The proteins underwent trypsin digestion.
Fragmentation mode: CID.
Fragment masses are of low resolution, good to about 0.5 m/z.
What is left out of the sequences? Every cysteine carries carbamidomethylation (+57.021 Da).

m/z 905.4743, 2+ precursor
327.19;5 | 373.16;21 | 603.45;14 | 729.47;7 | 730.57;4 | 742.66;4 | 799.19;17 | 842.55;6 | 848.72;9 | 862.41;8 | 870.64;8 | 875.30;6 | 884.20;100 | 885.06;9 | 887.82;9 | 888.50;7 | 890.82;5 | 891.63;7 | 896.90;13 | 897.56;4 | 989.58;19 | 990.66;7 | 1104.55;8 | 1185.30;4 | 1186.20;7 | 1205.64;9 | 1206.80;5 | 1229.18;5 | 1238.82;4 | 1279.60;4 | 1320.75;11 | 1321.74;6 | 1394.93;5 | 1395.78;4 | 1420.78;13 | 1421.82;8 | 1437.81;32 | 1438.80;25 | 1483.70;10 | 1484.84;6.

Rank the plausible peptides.
1) [+43.0058]-AVLYDTDFLRSLPEK | 85%

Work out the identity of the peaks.
* 327.19 = b3
* 373.16 = y3
* 603.45 = y10²⁺
* 729.47 = y6
* 730.57 = y6+i
* 742.66 = y12²⁺
* 799.19 = y13²⁺
* 842.55 = y7
* 848.72 = y14²⁺
* 989.58 = y8
* 990.66 = y8+i
* 1104.55 = y9
* 1205.64 = y10
* 1206.80 = y10+i
* 1320.75 = y11
* 1321.74 = y11+i
* 1420.78 = b12-NH3
* 1421.82 = b12-NH3+i
* 1437.81 = b12
* 1438.80 = b12+i
* 1483.70 = y12
* 1484.84 = y12+i

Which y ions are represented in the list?
y3, y6, y7, y8, y9, y10, y11, y12, y13 and y14.

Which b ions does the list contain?
b3 and b12.

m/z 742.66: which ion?
m/z 742.66, ion y12²⁺, the last 12 residues (YDTDFLRSLPEK), charge 2+.

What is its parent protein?
3-dehydroquinate synthase (aroB, P31102), residues 162 to 176.